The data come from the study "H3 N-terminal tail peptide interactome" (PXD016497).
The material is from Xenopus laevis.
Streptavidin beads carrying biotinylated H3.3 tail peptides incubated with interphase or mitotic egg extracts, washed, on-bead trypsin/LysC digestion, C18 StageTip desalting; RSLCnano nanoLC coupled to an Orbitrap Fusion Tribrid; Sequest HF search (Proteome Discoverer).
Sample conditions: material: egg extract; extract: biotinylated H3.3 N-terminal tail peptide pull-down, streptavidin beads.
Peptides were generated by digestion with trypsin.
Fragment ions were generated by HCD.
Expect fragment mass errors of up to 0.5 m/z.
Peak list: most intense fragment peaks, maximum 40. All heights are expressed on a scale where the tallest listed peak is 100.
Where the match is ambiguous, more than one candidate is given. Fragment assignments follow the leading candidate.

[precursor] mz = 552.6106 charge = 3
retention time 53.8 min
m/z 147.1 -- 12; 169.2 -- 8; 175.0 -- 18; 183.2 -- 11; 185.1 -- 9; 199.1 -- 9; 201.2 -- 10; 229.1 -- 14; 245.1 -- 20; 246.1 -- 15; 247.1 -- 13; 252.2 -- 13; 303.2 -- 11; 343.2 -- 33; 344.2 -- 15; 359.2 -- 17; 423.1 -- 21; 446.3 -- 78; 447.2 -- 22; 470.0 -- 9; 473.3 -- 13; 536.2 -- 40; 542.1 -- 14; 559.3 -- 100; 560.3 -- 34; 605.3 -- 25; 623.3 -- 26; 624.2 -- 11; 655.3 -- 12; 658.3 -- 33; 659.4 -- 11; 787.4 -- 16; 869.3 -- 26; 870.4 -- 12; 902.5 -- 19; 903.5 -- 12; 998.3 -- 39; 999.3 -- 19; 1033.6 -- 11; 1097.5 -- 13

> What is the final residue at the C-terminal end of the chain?
Arginine, i.e. R.

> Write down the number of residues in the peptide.
Length: 15 residues.

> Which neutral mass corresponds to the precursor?
In daltons, 1654.810, from (m/z − 1.00728) × 3.

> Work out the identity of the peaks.
ion	m/z
y1	175.0
y2	246.1
y3	359.2
y4	446.3
y5	559.3
y6	658.3
y7	787.4
y8	902.5
y9	1033.6
b2	252.2
b4	423.1
b5	536.2
b6	623.3
b8	869.3
b9	998.3
b10	1097.5
y2-NH3	229.1
b6-H2O	605.3
y4 isotope	447.2
y5 isotope	560.3
b6 isotope	624.2
y6 isotope	659.4
b8 isotope	870.4
y8 isotope	903.5
b9 isotope	999.3

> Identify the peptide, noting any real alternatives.
  HNGNISMDEVISIAR	near certain, 99%